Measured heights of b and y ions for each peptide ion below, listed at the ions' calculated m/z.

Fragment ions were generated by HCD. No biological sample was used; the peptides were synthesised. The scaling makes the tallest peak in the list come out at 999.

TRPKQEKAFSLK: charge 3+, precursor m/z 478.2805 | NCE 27
147.113   545 (y1)
258.156   182 (b2)
347.229   91 (y3)
370.706   91 (b6^2)
434.754   363 (b7^2)
470.272   182 (b8^2)
483.304   272 (b4)
494.297   91 (y4)
543.806   91 (b9^2)
565.334   363 (y5)
587.322   363 (b10^2)
588.343   272 (y10^2)
611.362   91 (b5)
643.864   999 (b11^2)
693.429   182 (y6)
740.405   182 (b6)
822.472   182 (y7)

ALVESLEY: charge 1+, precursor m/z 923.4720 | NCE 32
182.081   30 (y1)
185.128   999 (b2)
284.197   739 (b3)
311.124   110 (y2)
413.239   320 (b4)
500.271   340 (b5)
511.240   30 (y4)
613.356   110 (b6)
742.398   30 (b7)

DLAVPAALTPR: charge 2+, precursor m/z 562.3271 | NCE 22
229.118   100 (b2)
300.155   579 (b3)
363.219   170 (y7^2)
373.219   20 (y3)
399.224   300 (b4)
412.753   50 (y8^2)
725.430   999 (y7)
824.499   40 (y8)
895.536   50 (y9)

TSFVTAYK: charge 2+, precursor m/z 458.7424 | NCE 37
147.113   519 (y1)
189.087   430 (b2)
310.176   999 (y2)
336.155   120 (b3)
381.213   500 (y3)
435.224   90 (b4)
482.261   919 (y4)
581.329   500 (y5)
728.398   360 (y6)
815.430   170 (y7)

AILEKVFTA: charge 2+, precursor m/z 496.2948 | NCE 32
185.128   819 (b2)
191.103   300 (y2)
298.213   70 (b3)
338.171   80 (y3)
404.234   110 (y7^2)
427.255   40 (b4)
437.239   30 (y4)
565.334   390 (y5)
654.419   100 (b6)
694.377   549 (y6)
801.487   90 (b7)
807.461   999 (y7)
920.545   30 (y8)

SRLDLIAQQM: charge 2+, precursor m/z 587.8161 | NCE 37
150.058   250 (y1)
244.140   40 (b2)
278.117   160 (y2)
385.232   20 (b7^2)
472.251   649 (b4)
585.336   999 (b5)
698.420   959 (b6)
769.457   659 (b7)
897.515   490 (b8)
1025.574   70 (b9)

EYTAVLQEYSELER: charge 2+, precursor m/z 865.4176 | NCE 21
175.119   89 (y1)
293.113   75 (b2)
304.162   89 (y2)
394.161   104 (b3)
417.246   104 (y3)
465.198   224 (b4)
564.266   403 (b5)
583.788   30 (y9^2)
633.320   268 (y5)
668.841   30 (y11^2)
677.350   209 (b6)
719.365   179 (y12^2)
796.384   283 (y6)
800.896   15 (y13^2)
805.409   89 (b7)
925.426   403 (y7)
934.452   89 (b8)
1053.485   686 (y8)
1097.515   45 (b9)
1166.569   999 (y9)
1184.547   30 (b10)
1265.637   253 (y10)
1336.674   134 (y11)
1426.674   15 (b12)
1437.722   75 (y12)
1555.716   15 (b13)

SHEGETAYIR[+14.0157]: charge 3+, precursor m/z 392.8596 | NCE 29
189.135   310 (y1)
225.098   330 (b2)
233.145   80 (y3^2)
302.219   500 (y2)
321.130   10 (b6^2)
354.141   190 (b3)
411.162   130 (b4)
465.282   999 (y3)
536.319   290 (y4)
540.205   240 (b5)
637.367   40 (y5)
641.253   140 (b6)
712.290   40 (b7)